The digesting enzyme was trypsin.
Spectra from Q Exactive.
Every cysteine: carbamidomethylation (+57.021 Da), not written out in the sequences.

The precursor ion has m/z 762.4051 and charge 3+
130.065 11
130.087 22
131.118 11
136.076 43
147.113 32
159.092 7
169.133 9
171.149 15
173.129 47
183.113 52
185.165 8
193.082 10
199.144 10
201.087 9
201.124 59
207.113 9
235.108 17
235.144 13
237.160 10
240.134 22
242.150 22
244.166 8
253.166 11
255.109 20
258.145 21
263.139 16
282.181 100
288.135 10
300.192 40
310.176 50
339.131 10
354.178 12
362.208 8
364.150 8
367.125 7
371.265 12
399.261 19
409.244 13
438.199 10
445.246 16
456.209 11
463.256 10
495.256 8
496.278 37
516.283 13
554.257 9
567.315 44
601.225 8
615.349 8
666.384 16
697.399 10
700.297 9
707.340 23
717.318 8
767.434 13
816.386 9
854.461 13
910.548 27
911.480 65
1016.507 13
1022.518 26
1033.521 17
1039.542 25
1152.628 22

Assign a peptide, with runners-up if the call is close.
VTVVYAENGTVLQGSTVASVYK
Certainty: very high, 99%

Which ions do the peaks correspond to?
b3-H2O at 282.181, y9 at 911.480, b2 at 201.124, b2-H2O at 183.113, y2 at 310.176, a2 at 173.129, y5 at 567.315, Y immonium at 136.076, b3 at 300.192, y4 at 496.278, y1 at 147.113, y10-NH3 at 1022.518, y10 at 1039.542, internal GTV-H2O at 240.134, y1-NH3 at 130.087, internal LQ at 242.150, y11 at 1152.628, internal GTV at 258.145, b4 at 399.261, internal YA at 235.108, y6 at 666.384, internal VY at 263.139, internal VV-CO at 171.149, internal VY-CO at 235.144, y3 at 409.244, b10-H2O at 1016.507, y7 at 767.434, y8 at 854.461, a4 at 371.265, internal TVVY at 463.256, internal VV at 199.144, internal YA-CO at 207.113, internal AE at 201.087, b6-H2O at 615.349, internal YAE at 364.150, internal VVY at 362.208

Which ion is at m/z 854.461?
The peak at m/z 854.461 is y8: the last 8 residues (STVASVYK), charge 1+.

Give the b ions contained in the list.
b2, b3 and b4.

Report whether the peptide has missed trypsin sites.
No missed sites.